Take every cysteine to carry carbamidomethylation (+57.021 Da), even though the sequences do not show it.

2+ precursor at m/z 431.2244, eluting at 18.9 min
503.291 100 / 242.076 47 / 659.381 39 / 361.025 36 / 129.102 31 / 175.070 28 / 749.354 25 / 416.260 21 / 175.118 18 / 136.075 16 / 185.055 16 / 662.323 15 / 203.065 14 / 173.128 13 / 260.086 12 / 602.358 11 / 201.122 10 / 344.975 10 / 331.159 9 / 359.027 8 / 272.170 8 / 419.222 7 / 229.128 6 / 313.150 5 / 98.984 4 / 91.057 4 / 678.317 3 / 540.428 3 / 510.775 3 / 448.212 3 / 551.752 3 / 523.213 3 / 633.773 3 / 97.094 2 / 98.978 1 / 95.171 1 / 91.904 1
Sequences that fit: {"DSGVSGLAR": "99%"}
Mods: none | Elemental formula: C34H60N12O14 | Mass error: -1.1 ppm | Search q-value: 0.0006 | Species: Mycolicibacterium smegmatis | Stretches of unproven order: D1-S2, G6-A8
Interpreted peaks: 175.118 -> y1 | 416.260 -> y4 | 503.291 -> y5 | 602.358 -> y6 | 659.381 -> y7 | 203.065 -> b2 | 260.086 -> b3 | 229.128 -> y2-NH3 | 185.055 -> b2-H2O | 242.076 -> b3-H2O | 175.070 -> a2 | 331.159 -> int. SGVS

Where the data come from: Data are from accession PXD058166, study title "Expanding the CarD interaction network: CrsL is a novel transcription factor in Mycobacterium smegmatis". The sample comes from Mycolicibacterium smegmatis. Sample conditions: material: cells; genotype: ApeB-FLAG; treatment: anhydrotetracycline induction; dose: 10 ng/mL anhydrotetracycline; time: stationary phase (24 h); medium: Middlebrook 7H9 with 0.2% glycerol and 0.05% Tween 80; extract: anti-FLAG immunoprecipitation eluate. Cleavage enzyme: trypsin. Precursors were fragmented using HCD; instrument: Orbitrap Fusion Lumos.